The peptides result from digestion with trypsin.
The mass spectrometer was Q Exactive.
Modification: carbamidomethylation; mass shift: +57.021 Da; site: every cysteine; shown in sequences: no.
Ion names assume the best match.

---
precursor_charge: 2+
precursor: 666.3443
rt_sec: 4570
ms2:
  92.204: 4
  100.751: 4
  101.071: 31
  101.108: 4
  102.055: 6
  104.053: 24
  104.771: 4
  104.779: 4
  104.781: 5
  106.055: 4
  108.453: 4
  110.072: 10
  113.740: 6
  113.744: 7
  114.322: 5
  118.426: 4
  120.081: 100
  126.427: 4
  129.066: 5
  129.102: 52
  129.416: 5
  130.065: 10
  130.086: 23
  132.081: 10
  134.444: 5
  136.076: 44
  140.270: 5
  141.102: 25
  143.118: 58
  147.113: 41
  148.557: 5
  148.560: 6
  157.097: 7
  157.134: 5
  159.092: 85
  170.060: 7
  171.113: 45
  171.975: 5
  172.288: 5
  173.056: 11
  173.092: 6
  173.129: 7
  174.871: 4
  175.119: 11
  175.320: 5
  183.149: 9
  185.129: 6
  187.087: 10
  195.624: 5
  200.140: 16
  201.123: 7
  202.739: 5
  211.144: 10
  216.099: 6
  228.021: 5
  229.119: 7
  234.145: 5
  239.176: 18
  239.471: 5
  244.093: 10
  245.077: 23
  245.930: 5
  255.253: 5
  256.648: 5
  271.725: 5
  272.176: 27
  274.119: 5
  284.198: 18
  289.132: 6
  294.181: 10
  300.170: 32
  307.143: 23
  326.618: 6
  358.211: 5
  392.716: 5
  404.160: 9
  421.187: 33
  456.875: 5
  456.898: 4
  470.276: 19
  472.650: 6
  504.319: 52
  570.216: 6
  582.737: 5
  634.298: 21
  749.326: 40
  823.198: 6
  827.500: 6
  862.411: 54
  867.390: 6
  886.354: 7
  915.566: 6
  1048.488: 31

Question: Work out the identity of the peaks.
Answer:
147.11 y1+
307.14 y2+
421.19 y3+
634.30 y5+
749.33 y6+
862.41 y7+
1048.49 y8+
171.11 b2+
284.20 b3+
470.28 b4+
129.10 y1-H2O+
130.09 y1-NH3+
289.13 y2-H2O+
404.16 y3-NH3+
143.12 a2+
101.11 Imm-K
159.09 Imm-W

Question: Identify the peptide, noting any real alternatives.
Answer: {"GIIWLDNVNCK": "99%"}

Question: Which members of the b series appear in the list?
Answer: b2, b3 and b4.